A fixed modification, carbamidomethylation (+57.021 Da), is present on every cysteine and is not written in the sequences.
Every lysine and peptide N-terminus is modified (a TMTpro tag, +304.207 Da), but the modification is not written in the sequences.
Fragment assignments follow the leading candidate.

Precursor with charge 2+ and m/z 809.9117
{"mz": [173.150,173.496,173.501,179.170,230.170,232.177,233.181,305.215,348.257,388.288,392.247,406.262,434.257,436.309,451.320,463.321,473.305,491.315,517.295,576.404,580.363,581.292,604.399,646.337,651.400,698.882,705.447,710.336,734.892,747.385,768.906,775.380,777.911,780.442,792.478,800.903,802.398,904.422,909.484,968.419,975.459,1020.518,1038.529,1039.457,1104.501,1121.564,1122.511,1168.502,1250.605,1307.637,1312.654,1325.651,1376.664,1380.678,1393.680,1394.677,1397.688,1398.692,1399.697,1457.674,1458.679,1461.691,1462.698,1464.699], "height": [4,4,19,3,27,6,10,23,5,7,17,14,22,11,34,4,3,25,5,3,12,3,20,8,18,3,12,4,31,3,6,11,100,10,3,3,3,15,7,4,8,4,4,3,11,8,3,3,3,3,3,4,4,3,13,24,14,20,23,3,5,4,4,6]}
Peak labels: 451.32 is y1 | 580.36 is y2 | 651.40 is y3 | 780.44 is y4 | 909.48 is y5 | 1038.53 is y6 | 434.26 is b1 | 581.29 is b2 | 710.34 is b3 | 968.42 is b5 | 1039.46 is b6 | 1168.50 is b7 | 1020.52 is y6-H2O | 1121.56 is y7-CH4SO | 517.30 is b2-CH4SO | 646.34 is b3-CH4SO | 775.38 is b4-CH4SO | 904.42 is b5-CH4SO | 975.46 is b6-CH4SO | 1104.50 is b7-CH4SO | 406.26 is a1 | 777.91 is parent-CH4SO^2 | 800.90 is parent-H2O^2 | 305.22 is cleaved tag
Shortlist:
1) EM[Oxidation]EEEAEK | confident
Formula: C55[13C]14H113N11[15N]4O26S
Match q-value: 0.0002
Protein: Polyadenylate-binding protein 2 (Pabpn1, A0A8I6A5F1)
Position in protein: 124-131
Residues the ladder does not order: none

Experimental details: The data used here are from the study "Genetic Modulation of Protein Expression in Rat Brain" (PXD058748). Sample species: Rattus norvegicus. Recorded for this sample: material: whole brain. The peptides come from proteins digested with trypsin. Acquired on Orbitrap Fusion with HCD.